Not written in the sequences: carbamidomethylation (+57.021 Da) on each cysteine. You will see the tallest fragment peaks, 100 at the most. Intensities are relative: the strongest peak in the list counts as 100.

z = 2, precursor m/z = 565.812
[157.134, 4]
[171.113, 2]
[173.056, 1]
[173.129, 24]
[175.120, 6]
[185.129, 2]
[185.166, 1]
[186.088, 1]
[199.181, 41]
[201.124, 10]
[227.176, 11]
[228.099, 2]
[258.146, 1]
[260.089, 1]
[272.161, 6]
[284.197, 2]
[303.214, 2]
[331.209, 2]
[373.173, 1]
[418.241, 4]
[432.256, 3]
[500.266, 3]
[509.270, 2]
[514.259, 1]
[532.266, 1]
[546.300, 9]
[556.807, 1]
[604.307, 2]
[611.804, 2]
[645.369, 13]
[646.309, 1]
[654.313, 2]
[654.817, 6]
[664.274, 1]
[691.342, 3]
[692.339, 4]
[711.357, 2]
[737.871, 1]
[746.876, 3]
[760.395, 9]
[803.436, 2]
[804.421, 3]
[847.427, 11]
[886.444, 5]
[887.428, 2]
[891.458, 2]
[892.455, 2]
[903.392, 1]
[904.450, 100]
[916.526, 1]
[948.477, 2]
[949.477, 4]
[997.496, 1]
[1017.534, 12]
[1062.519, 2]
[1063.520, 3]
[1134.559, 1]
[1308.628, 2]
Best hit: LLGSDVNTGVR (prob. 0.99)
Chemical formula: C47H83N15O17 | Monoisotopic mass: 1129.6091 Da | Cleavages seen: 9 of 10 | Source protein: Letm1 RBD domain-containing protein (CHLRE_12g538700v5, A8IVB2) | Residues: 659-669 | Residues the ladder does not order: G9-V10
Fragment ions: 171.113 (LG internal), 175.120 (y1), 199.181 (a2), 227.176 (b2), 258.146 (LGS internal), 260.089 (GSD internal), 284.197 (b3), 331.209 (y3), 373.173 (LGSD internal), 432.256 (y4), 500.266 (y10-H2O 2+), 509.270 (y10 2+), 546.300 (y5), 556.807 (prec-H2O 2+), 645.369 (y6), 760.395 (y7), 847.427 (y8), 886.444 (y9-H2O), 887.428 (y9-NH3), 904.450 (y9), 1017.534 (y10)

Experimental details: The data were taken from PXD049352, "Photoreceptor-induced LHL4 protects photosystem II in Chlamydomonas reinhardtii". The sample was prepared from Chlamydomonas reinhardtii. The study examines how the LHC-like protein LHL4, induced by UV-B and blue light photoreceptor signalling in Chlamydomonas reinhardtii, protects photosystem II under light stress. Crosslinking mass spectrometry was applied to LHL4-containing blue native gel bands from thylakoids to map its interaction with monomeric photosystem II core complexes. Digestion protease: trypsin. MS/MS acquired on Orbitrap Exploris 480.